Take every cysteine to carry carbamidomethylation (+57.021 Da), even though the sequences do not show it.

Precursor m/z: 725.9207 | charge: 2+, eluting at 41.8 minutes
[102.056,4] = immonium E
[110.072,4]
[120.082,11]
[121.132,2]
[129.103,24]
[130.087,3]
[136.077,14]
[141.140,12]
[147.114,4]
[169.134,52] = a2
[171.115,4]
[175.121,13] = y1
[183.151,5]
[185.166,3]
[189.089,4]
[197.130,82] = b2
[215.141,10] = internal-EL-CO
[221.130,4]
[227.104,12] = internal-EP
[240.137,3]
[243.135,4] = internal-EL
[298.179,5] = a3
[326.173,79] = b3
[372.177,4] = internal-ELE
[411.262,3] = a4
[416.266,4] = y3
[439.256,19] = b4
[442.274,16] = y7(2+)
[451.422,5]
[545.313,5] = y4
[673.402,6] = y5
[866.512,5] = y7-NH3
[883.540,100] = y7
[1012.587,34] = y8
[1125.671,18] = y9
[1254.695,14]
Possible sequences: {"(+26)-VAELEPLKEQLR": "good, 85%"}
Modifications: an acetaldehyde adduct on the N-terminus | Calculated mass: 1449.8191 Da | Explained intensity: 80% | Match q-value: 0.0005 | Organism: Homo sapiens | Neutral mass: 1449.827 Da

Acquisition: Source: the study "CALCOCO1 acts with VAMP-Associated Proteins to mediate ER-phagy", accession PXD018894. Species of origin: Homo sapiens. Sample details: strain: Flp-In T-REx HEK293; material: cell lysate; genotype: stable expression of EGFP-CALCOCO1; treatment: bait: EGFP-CALCOCO1; extract: GFP immunoprecipitate. Protease used: trypsin. Instrument: Q Exactive; fragmentation: HCD.